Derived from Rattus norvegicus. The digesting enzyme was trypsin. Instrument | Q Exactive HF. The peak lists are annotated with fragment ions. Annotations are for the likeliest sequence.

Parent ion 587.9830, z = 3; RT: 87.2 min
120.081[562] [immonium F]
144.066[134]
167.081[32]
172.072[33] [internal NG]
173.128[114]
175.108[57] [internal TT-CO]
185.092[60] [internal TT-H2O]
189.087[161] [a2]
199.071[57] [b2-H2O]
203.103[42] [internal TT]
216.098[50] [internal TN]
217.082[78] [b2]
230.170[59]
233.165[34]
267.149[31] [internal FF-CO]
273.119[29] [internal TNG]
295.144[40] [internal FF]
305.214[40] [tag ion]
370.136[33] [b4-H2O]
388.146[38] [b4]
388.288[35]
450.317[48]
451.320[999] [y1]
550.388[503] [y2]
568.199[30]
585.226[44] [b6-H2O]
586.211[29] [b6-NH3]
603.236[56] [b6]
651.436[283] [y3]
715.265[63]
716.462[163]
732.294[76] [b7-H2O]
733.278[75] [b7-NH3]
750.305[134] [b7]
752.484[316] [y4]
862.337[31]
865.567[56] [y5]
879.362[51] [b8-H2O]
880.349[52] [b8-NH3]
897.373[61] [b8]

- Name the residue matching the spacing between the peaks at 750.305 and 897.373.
  Observed difference: 147.068. Matching residue: phenylalanine (F). Residue mass: 147.068.

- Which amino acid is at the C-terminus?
  That is lysine (K).

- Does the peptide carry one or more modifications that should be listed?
  Yes, modified as follows: a TMTpro tag on K13.

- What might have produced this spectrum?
  #1 DTNGSQFFITTVK(tmtpro)	99%